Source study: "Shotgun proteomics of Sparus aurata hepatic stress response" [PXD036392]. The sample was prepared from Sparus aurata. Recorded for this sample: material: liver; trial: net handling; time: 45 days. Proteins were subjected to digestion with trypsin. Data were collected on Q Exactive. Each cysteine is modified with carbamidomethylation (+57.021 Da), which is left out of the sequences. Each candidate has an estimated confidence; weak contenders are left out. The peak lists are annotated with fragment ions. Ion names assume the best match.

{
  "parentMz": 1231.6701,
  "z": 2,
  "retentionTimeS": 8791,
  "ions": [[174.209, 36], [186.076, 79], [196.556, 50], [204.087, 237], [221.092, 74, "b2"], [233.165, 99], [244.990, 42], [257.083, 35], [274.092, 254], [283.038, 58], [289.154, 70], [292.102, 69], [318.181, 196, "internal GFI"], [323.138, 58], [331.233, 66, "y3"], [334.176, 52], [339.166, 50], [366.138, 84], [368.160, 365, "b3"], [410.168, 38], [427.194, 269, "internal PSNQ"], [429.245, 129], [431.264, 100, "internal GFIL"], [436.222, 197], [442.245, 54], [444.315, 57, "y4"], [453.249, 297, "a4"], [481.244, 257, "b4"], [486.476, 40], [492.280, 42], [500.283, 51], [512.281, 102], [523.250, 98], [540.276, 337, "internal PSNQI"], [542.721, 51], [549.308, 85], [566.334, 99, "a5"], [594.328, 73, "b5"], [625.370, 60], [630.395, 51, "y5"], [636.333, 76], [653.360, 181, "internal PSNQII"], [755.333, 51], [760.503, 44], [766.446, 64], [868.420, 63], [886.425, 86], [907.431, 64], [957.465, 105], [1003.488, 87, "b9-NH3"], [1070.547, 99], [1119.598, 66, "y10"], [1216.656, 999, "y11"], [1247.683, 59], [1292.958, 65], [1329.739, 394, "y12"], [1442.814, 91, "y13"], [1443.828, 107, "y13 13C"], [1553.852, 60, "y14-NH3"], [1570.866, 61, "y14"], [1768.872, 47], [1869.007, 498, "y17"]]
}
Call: YGFILPSNQIIPTASETWLALK, 0.99
PTMs: none | Error: -0.0 ppm | Intensity explained: 61% | Backbone bonds with an ion: 12 of 21 | Protein: Carboxypeptidase A4 (CPA2, A0A671TW43) | Residues: 420-441 | Precursor neutral mass: 2461.326 Da